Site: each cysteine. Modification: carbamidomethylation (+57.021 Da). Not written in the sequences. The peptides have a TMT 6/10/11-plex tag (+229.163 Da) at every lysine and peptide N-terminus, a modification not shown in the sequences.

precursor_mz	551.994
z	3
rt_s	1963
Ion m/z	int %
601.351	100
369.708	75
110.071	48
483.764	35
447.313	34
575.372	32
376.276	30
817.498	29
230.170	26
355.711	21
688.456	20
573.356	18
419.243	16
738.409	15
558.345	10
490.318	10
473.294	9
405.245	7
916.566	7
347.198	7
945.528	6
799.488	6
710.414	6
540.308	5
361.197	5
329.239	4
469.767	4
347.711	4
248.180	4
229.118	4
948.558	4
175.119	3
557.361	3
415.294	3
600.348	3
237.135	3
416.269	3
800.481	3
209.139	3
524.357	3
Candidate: VSGQHVEIQAK (near certain, 99%)
Modified residues: only the fixed ones; Chemical formula: C67[13C]8H126N18[15N]2O21; Calculated mass: 1652.9615 Da; Bonds covered: 10 of 10; Precursor neutral mass: 1652.960 Da; Order taken from the database: none
Assigned peaks: imm(H) = 110.07 | internal-HV-CO = 209.14 | internal-VE = 229.12 | whole tag = 230.17 | internal-HV = 237.14 | b_1 = 329.24 | b_5-NH3++ = 361.20 | b_5++ = 369.71 | y_1 = 376.28 | b_2 = 416.27 | b_6++ = 419.24 | y_2 = 447.31 | b_3 = 473.29 | b_7++ = 483.76 | b_8++ = 540.31 | y_3-H2O = 557.36 | y_3-NH3 = 558.35 | a_4 = 573.36 | y_3 = 575.37 | b_4 = 601.35 | y_4 = 688.46 | a_5 = 710.41 | b_5 = 738.41 | y_5-H2O = 799.49 | y_5 = 817.50 | y_6 = 916.57

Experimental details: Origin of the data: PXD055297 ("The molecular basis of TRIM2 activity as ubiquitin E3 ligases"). Species in the dataset: Homo sapiens and Mus musculus. Sample details: method: TMT isobaric labelling, high pH reversed-phase fractionation, nanoLC-MS/MS DDA; fraction: fraction 11. Protease: trypsin. Which fragmentation method? HCD.